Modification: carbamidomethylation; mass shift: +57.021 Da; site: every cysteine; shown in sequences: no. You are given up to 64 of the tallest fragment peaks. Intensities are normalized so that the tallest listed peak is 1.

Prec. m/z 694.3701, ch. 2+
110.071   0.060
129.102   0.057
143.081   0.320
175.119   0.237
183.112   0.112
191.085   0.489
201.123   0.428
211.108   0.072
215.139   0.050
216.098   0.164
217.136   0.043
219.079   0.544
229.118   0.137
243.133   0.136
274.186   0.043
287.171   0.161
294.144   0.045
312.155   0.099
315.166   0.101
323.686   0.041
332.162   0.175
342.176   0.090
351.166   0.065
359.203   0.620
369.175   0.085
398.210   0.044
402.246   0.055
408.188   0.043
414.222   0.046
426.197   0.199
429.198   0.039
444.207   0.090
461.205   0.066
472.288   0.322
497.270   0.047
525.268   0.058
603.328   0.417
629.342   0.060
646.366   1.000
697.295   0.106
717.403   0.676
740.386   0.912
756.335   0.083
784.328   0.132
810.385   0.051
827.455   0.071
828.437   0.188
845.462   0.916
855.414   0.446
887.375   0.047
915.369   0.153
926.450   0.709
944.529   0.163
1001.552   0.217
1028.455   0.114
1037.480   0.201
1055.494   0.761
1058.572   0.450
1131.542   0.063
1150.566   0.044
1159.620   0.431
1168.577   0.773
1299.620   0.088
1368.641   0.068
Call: EVTGGVQAPFGAVR - almost certain, 99%
Molecular formula: C61H98N18O19; Matched intensity: 45%; Backbone bonds with an ion: 10 of 13; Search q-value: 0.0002
Identified fragments:
y1	175.119
y2	274.186
y4	402.246
y6	646.366
y7	717.403
y7++	359.203
y8	845.462
y9	944.529
y10	1001.552
y11	1058.572
y12	1159.620
b2	229.118
b5	444.207
y6-NH3	629.342
y8-NH3	828.437
b2-H2O	211.108
b3-H2O	312.155
b4-H2O	369.175
b5-H2O	426.197
b6-H2O	525.268
a2	201.123
int. TGG	216.098
int. VTGG	315.166
int. GGVQ	342.176

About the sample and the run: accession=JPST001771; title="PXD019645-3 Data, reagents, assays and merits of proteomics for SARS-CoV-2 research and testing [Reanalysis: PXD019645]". The sample: material: cells. Digestion: trypsin. Measurements were performed with Orbitrap Fusion Lumos as the instrument.